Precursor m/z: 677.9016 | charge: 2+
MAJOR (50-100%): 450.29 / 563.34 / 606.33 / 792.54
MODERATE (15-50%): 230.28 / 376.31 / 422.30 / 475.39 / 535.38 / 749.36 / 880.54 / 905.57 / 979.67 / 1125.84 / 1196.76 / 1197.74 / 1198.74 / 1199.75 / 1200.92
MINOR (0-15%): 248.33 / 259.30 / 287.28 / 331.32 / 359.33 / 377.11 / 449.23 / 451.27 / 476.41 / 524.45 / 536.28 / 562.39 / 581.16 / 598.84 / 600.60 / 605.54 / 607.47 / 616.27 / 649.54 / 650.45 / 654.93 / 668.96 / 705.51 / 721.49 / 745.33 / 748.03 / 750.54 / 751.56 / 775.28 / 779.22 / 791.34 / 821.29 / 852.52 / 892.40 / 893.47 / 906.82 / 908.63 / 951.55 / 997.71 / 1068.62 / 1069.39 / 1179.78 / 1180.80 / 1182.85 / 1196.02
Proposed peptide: (+229.16)-GYIWMVK(+229.16)
Certainty: 99%
Molecular formula: C60[13C]8H105N11[15N]2O13S
Precursor mass error: +0.1 ppm
Matched intensity: 69%
Cleavages seen: 6 of 6
Organism: Paratrimastix pyriformis
Neutral mass: 1353.789 Da
Explained peaks:
376.31,y1
475.39,y2
606.33,y3
792.54,y4
905.57,y5
1068.62,y6
287.28,b1
450.29,b2
563.34,b3
749.36,b4
880.54,b5
979.67,b6
259.30,a1
422.30,a2
535.38,a3
721.49,a4
852.52,a5
951.55,a6
668.96,precursor-H2O++
451.27,b2 13C
476.41,y2 13C
607.47,y3 13C
750.54,b4 13C

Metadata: Species of origin: Paratrimastix pyriformis. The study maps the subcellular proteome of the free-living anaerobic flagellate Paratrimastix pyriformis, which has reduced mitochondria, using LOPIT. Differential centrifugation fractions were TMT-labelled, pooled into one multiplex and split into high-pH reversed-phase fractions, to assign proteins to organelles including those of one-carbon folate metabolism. Sample conditions: material: cells; tmt channels: differential centrifugation subcellular fractions (LOPIT). Enzyme used for proteolysis: trypsin. Precursors were fragmented using CID; instrument: Orbitrap Fusion. MS2 resolution: low (0.5 m/z tolerance).